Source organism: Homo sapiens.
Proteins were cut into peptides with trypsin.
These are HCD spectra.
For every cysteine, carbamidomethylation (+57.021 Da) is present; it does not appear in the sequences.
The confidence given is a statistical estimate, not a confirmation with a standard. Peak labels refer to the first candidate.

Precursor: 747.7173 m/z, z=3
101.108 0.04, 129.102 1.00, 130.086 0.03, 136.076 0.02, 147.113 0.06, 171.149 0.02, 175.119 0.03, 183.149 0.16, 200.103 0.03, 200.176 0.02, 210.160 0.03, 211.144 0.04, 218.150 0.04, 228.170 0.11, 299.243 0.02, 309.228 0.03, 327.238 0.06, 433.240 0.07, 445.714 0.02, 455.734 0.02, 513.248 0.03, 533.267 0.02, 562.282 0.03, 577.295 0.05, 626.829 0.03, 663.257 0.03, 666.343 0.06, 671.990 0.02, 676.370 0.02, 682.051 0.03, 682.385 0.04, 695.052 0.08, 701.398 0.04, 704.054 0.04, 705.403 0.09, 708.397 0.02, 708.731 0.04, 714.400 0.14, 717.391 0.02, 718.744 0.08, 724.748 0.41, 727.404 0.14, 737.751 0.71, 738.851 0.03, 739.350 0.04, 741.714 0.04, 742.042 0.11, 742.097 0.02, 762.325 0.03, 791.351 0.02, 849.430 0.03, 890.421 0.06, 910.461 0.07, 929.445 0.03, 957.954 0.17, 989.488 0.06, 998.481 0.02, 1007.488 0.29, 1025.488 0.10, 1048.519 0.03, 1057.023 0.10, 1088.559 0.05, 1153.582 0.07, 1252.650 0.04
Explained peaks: 147.113 y1; 218.150 y2; 433.240 y4; 562.282 y5; 910.461 y8; 455.734 y8^2; 1025.488 y9; 513.248 y9^2; 1153.582 y10; 577.295 y10^2; 1252.650 y11; 626.829 y11^2; 676.370 y12^2; 849.430 y15^2; 929.445 y16^2; 957.954 y17^2; 1007.488 y18^2; 671.990 y18^3; 1057.023 y19^2; 228.170 b2; 327.238 b3; 791.351 b7; 890.421 b8; 445.714 b8^2; 989.488 b9; 1088.559 b10; 666.343 b12^2; 129.102 y1-18; 130.086 y1-17; 717.391 y13-17^2; 998.481 y18-18^2; 1048.519 y19-17^2; 210.160 b2-18; 211.144 b2-17; 309.228 b3-18; 101.108 a1; 200.176 a2; 299.243 a3; 741.714 prec-18^3; 742.042 prec-17^3; 200.103 internal QA; 136.076 Imm-Y
Suggested sequence: KVVGCSCVVVKDYGKESQAK [99%]
PTMs: only the fixed ones
Calculated mass: 2240.1293 Da
Error: +0.3 ppm
Matched intensity: 59%
Bond coverage: 15 of 19
Protein match: Small ribosomal subunit protein eS12 (RPS12, P25398)
Location: 102-121
Taxon: Homo sapiens
Precursor neutral mass: 2240.130 Da